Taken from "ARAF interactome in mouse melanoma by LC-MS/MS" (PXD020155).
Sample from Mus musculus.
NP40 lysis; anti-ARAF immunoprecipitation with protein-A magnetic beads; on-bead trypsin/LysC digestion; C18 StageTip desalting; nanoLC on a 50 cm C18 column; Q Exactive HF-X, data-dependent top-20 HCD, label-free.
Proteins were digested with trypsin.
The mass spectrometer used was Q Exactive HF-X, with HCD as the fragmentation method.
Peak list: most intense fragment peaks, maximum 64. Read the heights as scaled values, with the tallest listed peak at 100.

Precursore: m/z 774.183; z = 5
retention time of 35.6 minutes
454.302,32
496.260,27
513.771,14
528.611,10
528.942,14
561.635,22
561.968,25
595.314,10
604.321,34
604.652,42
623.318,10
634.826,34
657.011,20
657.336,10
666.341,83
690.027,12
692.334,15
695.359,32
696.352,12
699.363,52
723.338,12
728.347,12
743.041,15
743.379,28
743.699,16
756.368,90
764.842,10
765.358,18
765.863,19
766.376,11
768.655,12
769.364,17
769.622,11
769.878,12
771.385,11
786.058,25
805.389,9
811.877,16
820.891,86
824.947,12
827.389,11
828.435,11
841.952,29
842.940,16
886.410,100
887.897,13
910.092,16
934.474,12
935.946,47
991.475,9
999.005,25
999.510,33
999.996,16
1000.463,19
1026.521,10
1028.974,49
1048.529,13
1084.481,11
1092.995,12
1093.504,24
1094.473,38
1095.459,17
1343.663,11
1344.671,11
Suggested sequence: RPYARRPQYSNPPVQGEVMEGADNQGAGEQGRPVR, 0.90
Modified residues: none | Elemental formula: C162H256N56O53S | Intensity explained: 69% | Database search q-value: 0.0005 | Source protein: Y-box-binding protein 1 (Ybx1, P62960) | Position in protein: 198-232 | Taxon: Mus musculus | Observed mass: 3865.879 Da
Fragment annotation:
b12(3+): 496.260
y10(2+): 513.771
b13(3+): 528.611
b13(3+) iso1: 528.942
b14(3+): 561.635
b14(3+) iso1: 561.968
b15(3+): 604.321
b15(3+) iso1: 604.652
b16(3+): 623.318
y12(2+): 634.826
b17(3+): 666.341
y13(2+): 692.334
b11(2+): 695.359
b18(3+): 699.363
b19(3+): 743.041
b19(3+) iso1: 743.379
y15(2+): 756.368
b20(3+): 786.058
y16-H2O(2+): 811.877
y16(2+): 820.891
b14(2+): 841.952
y17(2+): 886.410
y18(2+): 935.946
b17(2+): 999.005
b17(2+) iso1: 999.510
y19(2+): 1000.463
y20(2+): 1028.974
b18(2+): 1048.529
y21-NH3(2+): 1084.481
y21(2+): 1092.995
y21(2+) iso1: 1093.504